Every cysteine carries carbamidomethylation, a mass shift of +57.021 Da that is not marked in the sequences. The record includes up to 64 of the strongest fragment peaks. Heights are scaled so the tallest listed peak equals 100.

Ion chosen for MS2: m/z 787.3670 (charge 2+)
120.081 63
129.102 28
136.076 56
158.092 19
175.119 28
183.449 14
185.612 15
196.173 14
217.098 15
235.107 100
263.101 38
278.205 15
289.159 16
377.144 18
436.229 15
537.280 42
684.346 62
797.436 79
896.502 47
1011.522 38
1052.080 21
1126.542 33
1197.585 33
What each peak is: immonium F 120.08, y1-NH3 158.09, y1 175.12, a2 235.11, b2 263.10, y2 289.16, b3 377.14, y3 436.23, y4 537.28, y5 684.35, y6 797.44, y7 896.50, y8 1011.52, y9 1126.54, y10 1197.59
Peptide candidates:
- DFNADDVLFTFNR (0.99)
Formula: C71H100N18O23
Monoisotopic mass: 1572.7209 Da
Matched intensity: 78%
Bonds covered: 11 of 12
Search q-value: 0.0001

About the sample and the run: Enzymatic digestion was performed using trypsin. Instrument: Q Exactive (fragmentation by HCD).